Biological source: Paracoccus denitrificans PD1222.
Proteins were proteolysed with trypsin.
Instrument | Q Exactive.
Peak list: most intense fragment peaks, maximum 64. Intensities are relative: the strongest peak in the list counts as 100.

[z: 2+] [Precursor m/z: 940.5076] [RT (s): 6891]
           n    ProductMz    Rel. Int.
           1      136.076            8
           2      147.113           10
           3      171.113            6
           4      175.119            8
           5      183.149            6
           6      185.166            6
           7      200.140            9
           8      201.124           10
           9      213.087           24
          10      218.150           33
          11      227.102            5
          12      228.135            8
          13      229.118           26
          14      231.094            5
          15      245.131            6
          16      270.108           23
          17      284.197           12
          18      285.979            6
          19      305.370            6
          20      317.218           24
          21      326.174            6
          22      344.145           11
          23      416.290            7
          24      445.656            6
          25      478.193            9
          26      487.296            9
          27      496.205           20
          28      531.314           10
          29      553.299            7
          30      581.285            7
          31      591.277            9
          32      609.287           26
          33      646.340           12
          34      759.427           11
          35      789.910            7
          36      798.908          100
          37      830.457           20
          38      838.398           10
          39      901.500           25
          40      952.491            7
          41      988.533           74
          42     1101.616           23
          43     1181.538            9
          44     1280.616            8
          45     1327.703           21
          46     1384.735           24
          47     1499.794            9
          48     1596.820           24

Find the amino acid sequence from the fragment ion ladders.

The precursor ion (m/z 940.5076, charge 2+) has a neutral mass of 1879.001 Da.

y series, read from the C-terminus, beginning at water plus a proton (19.018):
y1 147.113: +128.095 = K
y2 218.150: +71.037 = A
y3 317.218: +99.068 = V
y4 416.290: +99.072 = V
y5 531.314: +115.024 = D
y6 646.340: +115.026 = D
y7 759.427: +113.087 = L/I
y8 830.457: +71.030 = A
y9 901.500: +71.043 = A
y10 988.533: +87.033 = S
y11 1101.616: +113.083 = L/I
y13 1327.703: +226.087 = possibly E + P (order not shown)
y14 1384.735: +57.032 = G
y16 1596.820: +212.085 = possibly D + P (order not shown)
Subtracting the last y ion from MH+: 283.19 = a gap, left open

b series, N-terminal residue first, counted from a proton (1.007):
b2 171.113: +170.106 = possibly A + V, or G + L/I (order not shown)
b3 284.197: +113.084 = L/I
b? 553.299: +269.102 = a gap, left open

Combined: (170.106 Da)L(212.085 Da)G(226.087 Da)LSAALDDVVAK. These steps give only the mass of each gap. Any L could be I.

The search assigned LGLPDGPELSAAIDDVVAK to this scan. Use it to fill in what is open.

- LG: calculated 170.106, observed 170.106
- PD: calculated 212.080, observed 212.085
- PE: calculated 226.095, observed 226.087
The peptide's calculated mass is 1878.994 Da.

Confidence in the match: 99%
What each peak is:
- y1, 147.113
- b2, 171.113
- y2-H2O, 200.140
- y2-NH3, 201.124
- int(PD), 213.087
- y2, 218.150
- int(PE), 227.102
- int(ID), 229.118
- int(PDG), 270.108
- b3, 284.197
- y3, 317.218
- int(LPD), 326.174
- int(IDD), 344.145
- y4, 416.290
- int(PDGPE), 496.205
- y5, 531.314
- b6, 553.299
- int(PDGPEL), 609.287
- y6, 646.340
- y7, 759.427
- y16-H2O(2+), 789.910
- y16(2+), 798.908
- y8, 830.457
- y9, 901.500
- y10, 988.533
- y11, 1101.616
- y13, 1327.703
- y14, 1384.735
- y16, 1596.820